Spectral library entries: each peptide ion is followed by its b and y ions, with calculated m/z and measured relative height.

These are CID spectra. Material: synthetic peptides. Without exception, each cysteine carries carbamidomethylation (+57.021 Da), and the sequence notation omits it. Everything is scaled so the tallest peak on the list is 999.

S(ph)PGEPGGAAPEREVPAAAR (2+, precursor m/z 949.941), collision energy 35
485.283 10 y5+
724.884 100 y15++
789.405 40 y16++
817.916 350 y17++
866.442 220 y18++
869.495 10 y8+
901.345 999 b10+

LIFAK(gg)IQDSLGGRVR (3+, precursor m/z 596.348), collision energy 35
227.175 30 b2+
372.727 30 y7++
374.244 20 b3+
494.270 30 y9++
522.298 10 b8++
550.812 80 y10++
671.881 60 y11++
687.419 20 b5+
707.400 170 y12++
744.448 20 y7+
780.934 999 y13++
800.503 10 b6+
837.476 40 y14++

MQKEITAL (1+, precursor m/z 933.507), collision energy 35
388.201 40 b3+
517.244 180 b4+
630.328 430 b5+
674.408 180 y6+
731.376 370 b6+
802.467 999 y7+

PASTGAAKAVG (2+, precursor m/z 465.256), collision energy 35
169.097 193 b2+
175.108 70 y2+
246.145 35 y3+
256.129 105 b3+
258.661 18 y6++
287.171 35 y7++
337.695 35 y8++
342.687 53 b8++
357.177 123 b4+
374.240 88 y4+
378.206 245 b9++
381.211 53 y9++
414.198 719 b5+
416.730 88 y10++
427.740 999 b10++
445.277 228 y5+
485.235 123 b6+
516.314 70 y6+
556.273 245 b7+
573.336 350 y7+
674.383 140 y8+
684.367 193 b8+
755.405 105 b9+
761.415 333 y9+
832.452 88 y10+